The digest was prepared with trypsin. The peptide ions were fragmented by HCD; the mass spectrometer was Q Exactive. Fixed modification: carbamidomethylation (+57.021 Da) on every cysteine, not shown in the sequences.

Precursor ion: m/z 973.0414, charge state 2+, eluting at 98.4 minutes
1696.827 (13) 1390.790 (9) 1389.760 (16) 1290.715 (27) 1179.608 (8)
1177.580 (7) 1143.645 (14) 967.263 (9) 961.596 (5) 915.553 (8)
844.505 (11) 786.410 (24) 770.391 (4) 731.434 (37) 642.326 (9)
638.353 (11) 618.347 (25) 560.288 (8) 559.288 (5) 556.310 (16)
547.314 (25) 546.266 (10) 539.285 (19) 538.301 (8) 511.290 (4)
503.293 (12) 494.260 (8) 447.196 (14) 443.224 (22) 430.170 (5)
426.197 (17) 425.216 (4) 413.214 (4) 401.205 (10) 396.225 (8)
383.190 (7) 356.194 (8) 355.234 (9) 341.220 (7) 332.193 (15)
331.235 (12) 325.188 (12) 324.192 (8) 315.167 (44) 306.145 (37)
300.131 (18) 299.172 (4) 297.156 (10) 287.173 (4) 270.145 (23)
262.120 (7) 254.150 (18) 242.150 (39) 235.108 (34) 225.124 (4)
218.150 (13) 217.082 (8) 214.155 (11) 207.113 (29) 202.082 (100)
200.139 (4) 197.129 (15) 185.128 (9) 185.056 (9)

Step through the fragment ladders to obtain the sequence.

Precursor m/z 973.0414 at 2+ works out to 1944.068 Da neutral mass.

y ladder, read from the C-terminal end, beginning with water plus a proton (19.018):
y2 218.150: +199.132 = a gap (could be A + K, in either order)
y3 331.235: +113.085 = L/I
y5 547.314: +216.079 = a gap (could be D + T, or E + S, in either order)
y6 618.347: +71.033 = A
y7 731.434: +113.087 = L/I
y8 844.505: +113.071 = L/I
y9 915.553: +71.048 = A
y11 1143.645: +228.092 = a gap (could be D + L/I, or E + V, or M + P, or N + N, in either order)
y12 1290.715: +147.070 = F
From the last y ion up to MH+: 654.36 = a gap (residues unknown)

b ions in order from the N-terminus, measured from a proton (1.007):
b2 202.082: +201.075 = a gap (could be N + S, in either order)
b3 315.167: +113.085 = L/I
b4 443.224: +128.057 = Q
b5 556.310: +113.086 = L/I

From b 556.310, y 1290.715 and the neutral mass: 99.06 = V

Partial sequence: {201.075}LQLVF{228.092}ALLA{216.079}L{199.132}. L stands for leucine or isoleucine, which have the same mass.

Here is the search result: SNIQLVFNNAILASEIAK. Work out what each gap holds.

201.075 Da is SN, whose residues add up to 201.075.
228.092 Da is NN, whose residues add up to 228.086.
216.079 Da is SE, whose residues add up to 216.075.
199.132 Da is AK, whose residues add up to 199.132.
Its calculated mass is 1944.068 Da, and the precursor gives 1944.068.

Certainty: 99%
Ions assigned: 185.056 -> b2-NH3 | 185.128 -> internal AI | 200.139 -> y2-H2O | 202.082 -> b2 | 214.155 -> internal IQ-CO | 217.082 -> internal SE | 218.150 -> y2 | 242.150 -> internal IQ | 262.120 -> internal FN | 287.173 -> a3 | 297.156 -> b3-H2O | 299.172 -> internal NAI | 300.131 -> internal NNA | 315.167 -> b3 | 331.235 -> y3 | 341.220 -> internal QLV | 355.234 -> internal IQL | 356.194 -> internal NIQ | 401.205 -> internal LASE | 413.214 -> internal NNAI | 425.216 -> b4-H2O | 426.197 -> b4-NH3 | 443.224 -> b4 | 447.196 -> internal FNNA | 538.301 -> b5-H2O | 539.285 -> b5-NH3 | 547.314 -> y5 | 556.310 -> b5 | 618.347 -> y6 | 638.353 -> b6-NH3 | 731.434 -> y7 | 844.505 -> y8 | 915.553 -> y9 | 1143.645 -> y11 | 1290.715 -> y12 | 1389.760 -> y13